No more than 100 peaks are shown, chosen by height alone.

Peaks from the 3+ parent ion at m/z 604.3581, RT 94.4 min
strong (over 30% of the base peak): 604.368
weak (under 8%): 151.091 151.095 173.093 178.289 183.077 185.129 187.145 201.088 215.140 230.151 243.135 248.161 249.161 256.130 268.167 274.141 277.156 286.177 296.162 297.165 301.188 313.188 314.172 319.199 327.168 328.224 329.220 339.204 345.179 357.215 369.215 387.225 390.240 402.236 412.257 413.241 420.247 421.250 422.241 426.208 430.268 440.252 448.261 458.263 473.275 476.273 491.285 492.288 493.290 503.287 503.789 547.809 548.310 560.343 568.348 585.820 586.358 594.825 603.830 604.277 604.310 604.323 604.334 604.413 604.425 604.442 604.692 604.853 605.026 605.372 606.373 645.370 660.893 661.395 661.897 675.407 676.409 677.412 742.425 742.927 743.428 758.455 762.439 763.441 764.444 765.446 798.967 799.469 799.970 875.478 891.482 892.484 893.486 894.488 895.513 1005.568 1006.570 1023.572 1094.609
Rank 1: TLLYLLAQHLGQVVSR (0.99)
Modified residues: none | Calculated monoisotopic mass: 1810.0465 Da | Matched intensity: 12% | Backbone bonds with an ion: 8 of 15 | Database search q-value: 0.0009 | Source protein: Transcriptional regulatory protein CpxR (cpxR, P0AE89) | Position in protein: 163-178 | Species: Escherichia coli | Measured neutral mass: 1810.052 Da | Cleavage: one end was not made by the enzyme
Interpreted peaks: 187.145 is a(2)+; 215.140 is b(2)+; 268.167 is VVS-H2O internal; 286.177 is VVS internal; 313.188 is LAQ internal; 328.224 is b(3)+; 390.240 is LLY internal; 448.261 is y(8)++; 473.275 is b(4)-H2O+; 491.285 is b(4)+; 492.288 is b(4)+ M+1; 493.290 is b(4)+ M+2; 503.287 is y(9)-H2O++; 503.789 is y(9)-H2O++ M+1; 547.809 is y(10)++; 548.310 is y(10)++ M+1; 586.358 is b(5)-H2O+; 645.370 is y(6)+; 660.893 is y(12)++; 661.395 is y(12)++ M+1; 661.897 is y(12)++ M+2; 742.425 is y(13)++; 742.927 is y(13)++ M+1; 743.428 is y(13)++ M+2; 758.455 is y(7)+; 798.967 is y(14)++; 799.469 is y(14)++ M+1; 799.970 is y(14)++ M+2; 895.513 is y(8)+; 1005.568 is y(9)-H2O+; 1023.572 is y(9)+; 1094.609 is y(10)+

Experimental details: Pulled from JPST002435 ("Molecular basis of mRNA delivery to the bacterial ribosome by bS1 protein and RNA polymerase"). The sample under study is from Escherichia coli. Recorded for this sample: fraction: peptide SEC fraction 10. Peptides were produced with trypsin as the protease. MS/MS on Orbitrap Fusion Lumos, fragmentation by HCD.